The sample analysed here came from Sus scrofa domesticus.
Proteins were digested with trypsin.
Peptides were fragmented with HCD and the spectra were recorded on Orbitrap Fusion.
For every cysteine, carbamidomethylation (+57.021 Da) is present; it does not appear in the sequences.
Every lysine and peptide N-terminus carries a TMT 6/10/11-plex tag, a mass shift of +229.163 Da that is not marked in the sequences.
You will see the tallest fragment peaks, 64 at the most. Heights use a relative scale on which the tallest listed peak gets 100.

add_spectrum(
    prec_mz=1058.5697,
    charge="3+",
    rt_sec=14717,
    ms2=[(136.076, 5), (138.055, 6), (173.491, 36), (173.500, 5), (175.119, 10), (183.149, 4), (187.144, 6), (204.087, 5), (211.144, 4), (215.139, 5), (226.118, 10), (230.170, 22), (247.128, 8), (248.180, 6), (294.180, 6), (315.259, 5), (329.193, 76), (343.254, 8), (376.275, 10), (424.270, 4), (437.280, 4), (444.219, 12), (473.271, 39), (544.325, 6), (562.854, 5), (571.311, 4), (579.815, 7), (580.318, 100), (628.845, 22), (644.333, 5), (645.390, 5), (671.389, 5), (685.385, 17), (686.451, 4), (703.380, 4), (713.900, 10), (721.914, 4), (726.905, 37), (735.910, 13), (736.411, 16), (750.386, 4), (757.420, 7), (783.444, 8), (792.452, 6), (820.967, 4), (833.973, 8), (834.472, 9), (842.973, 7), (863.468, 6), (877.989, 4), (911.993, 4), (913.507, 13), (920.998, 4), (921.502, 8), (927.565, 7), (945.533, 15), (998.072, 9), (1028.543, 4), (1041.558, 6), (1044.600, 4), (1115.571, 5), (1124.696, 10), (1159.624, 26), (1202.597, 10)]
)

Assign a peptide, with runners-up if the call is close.
1. YRIPADVDPLTITSSLSSDGVLTVN(deam)GPR (99%)

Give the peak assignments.
136.076: immonium Y
175.119: y1
183.149: int. IP-CO
187.144: int. LT-CO
211.144: int. IP
215.139: int. LT
230.170: cleaved tag
329.193: y3
444.219: y4
473.271: b6++
571.311: b8-H2O++
580.318: b8++
628.845: b9++
644.333: y6
645.390: b3-NH3
685.385: b10++
726.905: b11-H2O++
735.910: b11++
736.411: b11++ isotope
757.420: y7
783.444: b12-H2O++
792.452: b12++
833.973: b13-H2O++
834.472: b13-H2O++ isotope
842.973: b13++
913.507: y9
920.998: b15-H2O++
921.502: b15-NH3++
945.533: b6
1028.543: y10
1044.600: b7
1115.571: y11
1159.624: b8
1202.597: y12

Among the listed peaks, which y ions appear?
y1, y3, y4, y6, y7, y9, y10, y11 and y12.

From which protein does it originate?
Alpha-crystallin B chain (CRYAB, Q7M2W6), residues 122 to 149 (not unique: other genes encoding it, 1).

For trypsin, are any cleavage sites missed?
1 (after R2).

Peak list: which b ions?
b6, b7, b8, b9, b10, b11, b12 and b13.